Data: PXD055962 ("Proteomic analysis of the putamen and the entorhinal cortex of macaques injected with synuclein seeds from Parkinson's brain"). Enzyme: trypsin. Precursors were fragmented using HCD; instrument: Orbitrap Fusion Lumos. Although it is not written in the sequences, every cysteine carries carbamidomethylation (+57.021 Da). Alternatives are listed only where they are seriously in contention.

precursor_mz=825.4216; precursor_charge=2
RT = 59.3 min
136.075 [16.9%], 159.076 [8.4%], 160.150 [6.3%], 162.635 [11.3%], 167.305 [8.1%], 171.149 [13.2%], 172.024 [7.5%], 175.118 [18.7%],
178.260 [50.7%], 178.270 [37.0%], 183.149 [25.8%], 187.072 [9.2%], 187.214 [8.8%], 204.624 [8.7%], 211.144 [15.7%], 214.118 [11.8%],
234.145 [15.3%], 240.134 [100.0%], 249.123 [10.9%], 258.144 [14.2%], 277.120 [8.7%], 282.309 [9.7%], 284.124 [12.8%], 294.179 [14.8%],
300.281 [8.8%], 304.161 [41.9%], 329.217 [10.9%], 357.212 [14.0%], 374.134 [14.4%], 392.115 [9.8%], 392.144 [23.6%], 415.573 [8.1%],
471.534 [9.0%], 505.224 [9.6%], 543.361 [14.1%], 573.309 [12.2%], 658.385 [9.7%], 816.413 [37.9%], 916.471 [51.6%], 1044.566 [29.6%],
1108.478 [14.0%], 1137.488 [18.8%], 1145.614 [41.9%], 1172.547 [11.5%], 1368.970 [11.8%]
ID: EFDLTKEEDLAALR [very high, 99%]
Calculated monoisotopic mass: 1648.8308 Da; Precursor mass error: -1.3 ppm; Intensity explained: 33%; From protein: Dynamin-like GTPase OPA1, mitochondrial (OPA1, A0A8I5NBQ2); Order not shown by the fragments: E1-F2, L10-L13
Explained peaks: 175.118: y1, 249.123: a2, 277.120: b2, 374.134: b3-H2O, 392.144: b3, 505.224: b4, 543.361: y5, 573.309: y10(2+), 658.385: y6, 816.413: parent-H2O(2+), 916.471: y8, 1044.566: y9, 1145.614: y10